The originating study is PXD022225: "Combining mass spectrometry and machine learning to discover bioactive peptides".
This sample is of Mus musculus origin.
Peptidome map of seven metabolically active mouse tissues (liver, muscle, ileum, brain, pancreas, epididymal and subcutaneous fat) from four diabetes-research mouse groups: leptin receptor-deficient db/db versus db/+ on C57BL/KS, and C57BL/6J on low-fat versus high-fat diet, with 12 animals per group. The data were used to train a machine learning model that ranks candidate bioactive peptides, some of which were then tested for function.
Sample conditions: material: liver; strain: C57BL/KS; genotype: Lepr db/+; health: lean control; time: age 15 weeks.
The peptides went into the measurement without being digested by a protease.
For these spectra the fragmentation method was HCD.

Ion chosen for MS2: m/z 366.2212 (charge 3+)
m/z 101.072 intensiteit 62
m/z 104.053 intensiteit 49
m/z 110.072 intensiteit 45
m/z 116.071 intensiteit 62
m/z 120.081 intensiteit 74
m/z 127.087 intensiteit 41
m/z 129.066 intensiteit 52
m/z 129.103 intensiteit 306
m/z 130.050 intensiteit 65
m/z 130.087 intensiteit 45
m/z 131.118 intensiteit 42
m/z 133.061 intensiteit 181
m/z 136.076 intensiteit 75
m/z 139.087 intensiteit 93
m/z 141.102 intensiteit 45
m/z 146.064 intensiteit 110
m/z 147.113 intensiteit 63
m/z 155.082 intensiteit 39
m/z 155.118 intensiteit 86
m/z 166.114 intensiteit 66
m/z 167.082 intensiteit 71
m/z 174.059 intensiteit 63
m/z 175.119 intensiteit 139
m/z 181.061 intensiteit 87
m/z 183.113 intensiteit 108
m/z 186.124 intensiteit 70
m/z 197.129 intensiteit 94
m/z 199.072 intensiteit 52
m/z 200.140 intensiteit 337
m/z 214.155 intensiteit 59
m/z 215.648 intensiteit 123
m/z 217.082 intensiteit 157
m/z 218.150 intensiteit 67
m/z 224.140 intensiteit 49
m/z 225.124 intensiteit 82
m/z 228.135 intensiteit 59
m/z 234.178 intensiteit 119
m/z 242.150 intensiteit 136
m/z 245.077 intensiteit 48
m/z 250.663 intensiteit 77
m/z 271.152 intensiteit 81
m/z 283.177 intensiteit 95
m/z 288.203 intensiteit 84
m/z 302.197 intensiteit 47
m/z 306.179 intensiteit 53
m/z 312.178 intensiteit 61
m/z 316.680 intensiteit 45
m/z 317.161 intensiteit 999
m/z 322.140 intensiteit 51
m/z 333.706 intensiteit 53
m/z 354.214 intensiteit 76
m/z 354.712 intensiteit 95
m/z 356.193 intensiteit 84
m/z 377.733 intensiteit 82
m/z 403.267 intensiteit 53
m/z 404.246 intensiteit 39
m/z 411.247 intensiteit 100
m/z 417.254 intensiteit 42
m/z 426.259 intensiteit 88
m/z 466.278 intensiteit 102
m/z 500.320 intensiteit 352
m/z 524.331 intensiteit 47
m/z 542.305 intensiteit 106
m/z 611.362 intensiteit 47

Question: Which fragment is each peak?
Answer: 147.113 = y1; 218.150 = y2; 403.267 = y4; 500.320 = y5; 250.663 = y5^2+; 228.135 = b2; 356.193 = b3; 129.103 = y1-H2O; 130.087 = y1-NH3; 242.150 = y5-NH3^2+; 306.179 = y6-NH3^2+; 200.140 = a2; 283.177 = internal-PGK; 354.214 = internal-PGKA; 101.072 = Imm-Q

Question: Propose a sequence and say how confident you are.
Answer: NLQLQPGKAK
Confidence: high, 90%

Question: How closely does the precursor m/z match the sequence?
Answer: Against the calculated m/z of 366.2206, the error is +1.6 ppm.